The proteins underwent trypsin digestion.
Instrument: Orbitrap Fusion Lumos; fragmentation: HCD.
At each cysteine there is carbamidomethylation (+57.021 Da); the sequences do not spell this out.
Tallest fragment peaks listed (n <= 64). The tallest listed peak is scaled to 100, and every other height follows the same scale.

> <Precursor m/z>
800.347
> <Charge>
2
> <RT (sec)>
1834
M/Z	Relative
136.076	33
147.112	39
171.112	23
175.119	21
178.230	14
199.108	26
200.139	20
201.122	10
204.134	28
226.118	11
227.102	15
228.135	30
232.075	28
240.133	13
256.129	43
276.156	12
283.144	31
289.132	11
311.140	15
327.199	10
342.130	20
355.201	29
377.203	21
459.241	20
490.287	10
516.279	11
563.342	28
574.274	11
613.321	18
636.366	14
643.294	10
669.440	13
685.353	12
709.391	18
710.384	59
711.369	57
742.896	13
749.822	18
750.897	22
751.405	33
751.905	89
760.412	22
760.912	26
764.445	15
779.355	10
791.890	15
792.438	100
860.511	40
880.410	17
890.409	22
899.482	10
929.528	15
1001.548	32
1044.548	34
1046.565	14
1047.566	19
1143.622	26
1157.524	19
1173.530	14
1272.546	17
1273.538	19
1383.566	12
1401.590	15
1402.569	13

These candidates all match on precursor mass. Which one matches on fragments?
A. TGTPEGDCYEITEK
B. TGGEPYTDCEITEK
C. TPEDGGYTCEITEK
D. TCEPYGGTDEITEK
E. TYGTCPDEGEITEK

Answer: C

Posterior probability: 99%
Annotated peaks: {"147.11": "y1", "276.16": "y2", "377.20": "y3", "490.29": "y4", "779.36": "y6", "880.41": "y7", "1157.52": "y10", "1272.55": "y11", "1401.59": "y12", "749.82": "y13(2+)", "199.11": "b2", "1383.57": "y12-18", "171.11": "a2", "136.08": "immonium Y"}